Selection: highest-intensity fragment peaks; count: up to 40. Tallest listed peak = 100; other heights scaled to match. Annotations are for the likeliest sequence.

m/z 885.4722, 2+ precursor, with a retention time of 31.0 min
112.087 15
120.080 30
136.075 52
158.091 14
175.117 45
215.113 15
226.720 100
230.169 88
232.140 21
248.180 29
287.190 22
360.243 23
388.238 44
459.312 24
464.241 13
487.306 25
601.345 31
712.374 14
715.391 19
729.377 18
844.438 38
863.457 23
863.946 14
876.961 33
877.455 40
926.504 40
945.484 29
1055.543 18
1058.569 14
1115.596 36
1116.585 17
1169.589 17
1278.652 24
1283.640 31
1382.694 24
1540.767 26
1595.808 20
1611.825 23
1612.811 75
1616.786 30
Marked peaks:
| m/z | ion |
|---|---|
| 175.117 | y1 |
| 232.140 | y2 |
| 712.374 | y6 |
| 926.504 | y8 |
| 1055.543 | y9 |
| 1169.589 | y10 |
| 1283.640 | y11 |
| 1382.694 | y12 |
| 287.190 | b1 |
| 388.238 | b2 |
| 487.306 | b3 |
| 601.345 | b4 |
| 715.391 | b5 |
| 844.438 | b6 |
| 945.484 | b7 |
| 1058.569 | b8 |
| 1115.596 | b9 |
| 1278.652 | b10 |
| 1595.808 | b13 |
| 158.091 | y1-17 |
| 215.113 | y2-17 |
| 360.243 | a2 |
| 459.312 | a3 |
| 876.961 | parent-17^2 |
| 112.087 | R-17 immonium |
| 120.080 | F immonium |
| 136.075 | Y immonium |
| 230.169 | whole tag |
| 877.455 | parent-17^2 13C |
| 1116.585 | b9 13C |
Putative peptide: (+229.16)-GTVNNETLGYFIGR
Estimated probability: 99%
Modifications: a TMT 6/10/11-plex tag on the N-terminus; Monoisotopic mass: 1768.9311 Da; Precursor mass error: -0.7 ppm; Precursor neutral mass: 1768.930 Da; Residues the ladder does not order: F11-I12

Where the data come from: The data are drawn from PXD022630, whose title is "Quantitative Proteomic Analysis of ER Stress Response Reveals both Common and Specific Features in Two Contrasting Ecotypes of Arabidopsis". Material from Arabidopsis thaliana was analysed. Conditions of this sample: material: whole seedlings. The digest was prepared with trypsin. Instrument: Q Exactive, HCD.